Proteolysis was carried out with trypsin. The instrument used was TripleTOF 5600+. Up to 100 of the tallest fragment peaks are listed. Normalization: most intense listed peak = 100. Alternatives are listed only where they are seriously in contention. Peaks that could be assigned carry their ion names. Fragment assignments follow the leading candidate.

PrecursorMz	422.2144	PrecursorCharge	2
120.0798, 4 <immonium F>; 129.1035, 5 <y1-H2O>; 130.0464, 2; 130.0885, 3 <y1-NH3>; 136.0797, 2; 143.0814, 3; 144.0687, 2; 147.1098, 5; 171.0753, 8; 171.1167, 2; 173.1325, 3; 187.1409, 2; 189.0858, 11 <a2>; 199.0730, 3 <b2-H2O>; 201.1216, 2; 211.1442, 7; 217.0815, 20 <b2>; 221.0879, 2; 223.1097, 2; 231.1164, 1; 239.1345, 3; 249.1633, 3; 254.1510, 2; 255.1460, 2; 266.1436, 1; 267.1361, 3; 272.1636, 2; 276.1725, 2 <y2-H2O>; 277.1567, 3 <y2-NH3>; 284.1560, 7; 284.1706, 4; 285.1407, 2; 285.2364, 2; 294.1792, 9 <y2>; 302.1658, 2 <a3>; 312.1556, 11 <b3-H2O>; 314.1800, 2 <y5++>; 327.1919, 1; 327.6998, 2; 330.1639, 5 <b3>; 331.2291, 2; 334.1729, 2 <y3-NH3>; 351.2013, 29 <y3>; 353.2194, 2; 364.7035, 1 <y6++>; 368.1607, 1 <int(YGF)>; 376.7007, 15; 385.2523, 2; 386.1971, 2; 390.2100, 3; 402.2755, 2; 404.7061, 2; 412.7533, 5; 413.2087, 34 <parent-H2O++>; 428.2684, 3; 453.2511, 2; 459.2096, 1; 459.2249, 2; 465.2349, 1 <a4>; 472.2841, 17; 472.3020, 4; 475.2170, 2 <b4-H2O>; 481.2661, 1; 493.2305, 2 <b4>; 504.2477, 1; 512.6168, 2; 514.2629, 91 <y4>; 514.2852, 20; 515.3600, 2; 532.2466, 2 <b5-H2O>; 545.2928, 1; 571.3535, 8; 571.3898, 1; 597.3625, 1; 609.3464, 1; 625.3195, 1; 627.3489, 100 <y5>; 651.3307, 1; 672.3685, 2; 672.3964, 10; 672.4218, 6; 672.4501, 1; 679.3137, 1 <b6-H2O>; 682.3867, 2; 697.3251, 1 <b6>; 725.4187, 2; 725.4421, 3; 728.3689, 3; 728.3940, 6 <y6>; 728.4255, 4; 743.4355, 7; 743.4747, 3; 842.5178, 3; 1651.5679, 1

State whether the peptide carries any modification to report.
No reportable modification.

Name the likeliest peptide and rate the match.
DTLYGFK
Match probability: 0.99
Other candidates: nothing close

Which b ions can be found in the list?
b2, b3, b4 and b6.

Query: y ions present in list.
y2, y3, y4, y5 and y6.

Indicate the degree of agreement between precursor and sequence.
With a calculated m/z of 422.2160, the error comes to -3.8 ppm.

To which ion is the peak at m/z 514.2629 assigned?
The signal at m/z 514.2629 is annotated y4: the last 4 residues (YGFK), charge 1+.